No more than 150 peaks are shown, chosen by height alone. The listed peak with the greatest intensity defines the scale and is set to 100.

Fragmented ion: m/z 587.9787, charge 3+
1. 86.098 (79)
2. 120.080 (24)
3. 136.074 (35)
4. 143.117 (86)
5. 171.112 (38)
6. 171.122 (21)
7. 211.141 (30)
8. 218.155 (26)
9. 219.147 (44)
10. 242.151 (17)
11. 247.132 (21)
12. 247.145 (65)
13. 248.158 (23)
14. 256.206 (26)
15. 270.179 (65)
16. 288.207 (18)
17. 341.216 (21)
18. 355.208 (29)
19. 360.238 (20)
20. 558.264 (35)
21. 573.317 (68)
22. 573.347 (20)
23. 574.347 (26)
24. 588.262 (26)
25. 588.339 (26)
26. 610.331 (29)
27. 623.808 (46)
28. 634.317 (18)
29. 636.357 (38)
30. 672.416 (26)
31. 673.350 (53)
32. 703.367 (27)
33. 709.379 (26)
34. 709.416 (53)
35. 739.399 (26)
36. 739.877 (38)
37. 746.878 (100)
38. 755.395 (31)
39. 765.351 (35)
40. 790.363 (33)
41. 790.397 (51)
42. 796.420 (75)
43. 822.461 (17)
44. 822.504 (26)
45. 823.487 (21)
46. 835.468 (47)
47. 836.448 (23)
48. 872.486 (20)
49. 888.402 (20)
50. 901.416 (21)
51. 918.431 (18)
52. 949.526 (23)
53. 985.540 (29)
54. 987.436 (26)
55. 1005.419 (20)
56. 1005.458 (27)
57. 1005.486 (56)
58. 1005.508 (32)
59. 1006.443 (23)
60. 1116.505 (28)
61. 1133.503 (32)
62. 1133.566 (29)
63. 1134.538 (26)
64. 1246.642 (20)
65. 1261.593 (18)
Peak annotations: {"355.208": "y3", "790.397": "y7", "918.431": "y8", "1005.486": "y9", "1246.642": "y11", "623.808": "y11^2", "673.350": "y12^2", "746.878": "y13^2", "796.420": "y14^2", "171.112": "b2", "270.179": "b3", "901.416": "y8-17", "1116.505": "y10-17", "558.264": "y10-18^2", "143.117": "a2", "341.216": "internal VIQ", "86.098": "imm L/I", "120.080": "imm F"}
Best candidate: GIVFVIQSQSNSFHAK 0.99
Modified residues: none
Chemical formula: C80H124N22O23
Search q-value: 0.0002
Organism: Homo sapiens
Observed mass: 1760.914 Da
Residues the ladder does not order: G1-I2, I6-Q7, S10-F13, H14-K16

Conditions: The sample was obtained from Homo sapiens. Cleaved with trypsin. Instrument: TripleTOF 5600.